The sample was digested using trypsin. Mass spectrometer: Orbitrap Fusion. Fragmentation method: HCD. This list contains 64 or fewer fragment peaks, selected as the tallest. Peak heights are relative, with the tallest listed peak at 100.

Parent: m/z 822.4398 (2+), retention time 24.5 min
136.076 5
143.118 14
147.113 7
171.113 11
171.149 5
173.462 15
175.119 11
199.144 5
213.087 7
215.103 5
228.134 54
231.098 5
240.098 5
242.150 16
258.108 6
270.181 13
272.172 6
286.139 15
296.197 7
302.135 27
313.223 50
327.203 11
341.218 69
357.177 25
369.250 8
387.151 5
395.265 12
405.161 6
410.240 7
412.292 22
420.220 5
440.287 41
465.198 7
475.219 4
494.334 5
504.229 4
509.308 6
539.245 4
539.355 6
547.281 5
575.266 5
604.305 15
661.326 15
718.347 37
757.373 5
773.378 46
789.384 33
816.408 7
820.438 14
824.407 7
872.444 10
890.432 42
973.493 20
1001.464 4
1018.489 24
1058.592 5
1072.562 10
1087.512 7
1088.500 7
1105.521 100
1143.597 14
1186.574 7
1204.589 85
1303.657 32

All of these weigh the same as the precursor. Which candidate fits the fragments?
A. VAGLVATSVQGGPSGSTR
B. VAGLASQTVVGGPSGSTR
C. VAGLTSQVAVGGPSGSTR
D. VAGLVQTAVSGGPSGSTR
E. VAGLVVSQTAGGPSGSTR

(E)
b and y ions matched: 11 for A, 9 for B, 9 for C, 11 for D and 16 for E.

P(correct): 0.99
What each peak is:
143.118,a2
171.113,b2
171.149,int. VV-CO
175.119,y1
199.144,int. VV
228.134,b3
242.150,int. AGL
270.181,int. GLV
313.223,a4
341.218,b4
369.250,int. GLVV
412.292,a5
420.220,y4
440.287,b5
539.355,b6
604.305,y6
661.326,y7
718.347,y8
789.384,y9
890.432,y10
1001.464,y11-NH3
1018.489,y11
1087.512,y12-H2O
1088.500,y12-NH3
1105.521,y12
1186.574,y13-H2O
1204.589,y13
1303.657,y14